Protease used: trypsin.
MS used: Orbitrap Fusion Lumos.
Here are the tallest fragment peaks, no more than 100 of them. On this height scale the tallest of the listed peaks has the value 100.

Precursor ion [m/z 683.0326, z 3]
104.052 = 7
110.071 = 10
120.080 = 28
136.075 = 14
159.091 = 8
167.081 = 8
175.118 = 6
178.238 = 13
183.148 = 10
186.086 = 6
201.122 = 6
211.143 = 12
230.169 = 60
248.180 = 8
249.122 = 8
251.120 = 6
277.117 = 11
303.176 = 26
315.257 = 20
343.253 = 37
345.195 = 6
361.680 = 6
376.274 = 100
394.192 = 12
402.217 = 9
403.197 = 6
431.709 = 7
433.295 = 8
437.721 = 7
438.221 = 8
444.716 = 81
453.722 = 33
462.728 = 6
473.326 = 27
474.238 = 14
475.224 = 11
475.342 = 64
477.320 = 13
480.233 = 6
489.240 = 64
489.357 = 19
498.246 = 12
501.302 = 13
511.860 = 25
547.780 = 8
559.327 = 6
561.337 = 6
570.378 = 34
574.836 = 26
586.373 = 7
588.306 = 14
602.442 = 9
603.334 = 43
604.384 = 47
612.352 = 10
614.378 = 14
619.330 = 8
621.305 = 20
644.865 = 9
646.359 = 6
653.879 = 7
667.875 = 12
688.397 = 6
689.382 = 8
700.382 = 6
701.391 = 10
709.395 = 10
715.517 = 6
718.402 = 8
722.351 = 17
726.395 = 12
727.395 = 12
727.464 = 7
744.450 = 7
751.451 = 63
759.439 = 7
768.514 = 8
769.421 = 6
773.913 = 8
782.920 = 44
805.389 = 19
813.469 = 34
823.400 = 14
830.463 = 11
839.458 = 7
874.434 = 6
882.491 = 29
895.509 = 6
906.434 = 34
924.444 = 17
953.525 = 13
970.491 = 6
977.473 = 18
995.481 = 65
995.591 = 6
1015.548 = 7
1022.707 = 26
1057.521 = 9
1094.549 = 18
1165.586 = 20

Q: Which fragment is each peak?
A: immonium M 104.052 | immonium F 120.080 | tag ion 230.169 | y(1) 376.274 | b(2) 474.238 | y(2) 475.342 | y(3)-H2O 586.373 | y(3) 604.384 | b(3) 621.305 | b(4) 722.351 | y(4) 751.451 | b(5)-H2O 805.389 | b(5) 823.400 | y(5) 882.491 | b(6)-H2O 906.434 | b(6) 924.444 | y(6) 953.525 | b(7)-H2O 977.473 | b(7) 995.481 | b(8) 1094.549 | b(9) 1165.586

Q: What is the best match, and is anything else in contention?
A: [+229.1629]-EDFTTTAVAMFEVK[+229.1629], 0.99

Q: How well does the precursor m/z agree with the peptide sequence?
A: By calculation the m/z is 683.0323, which means an error of +0.5 ppm.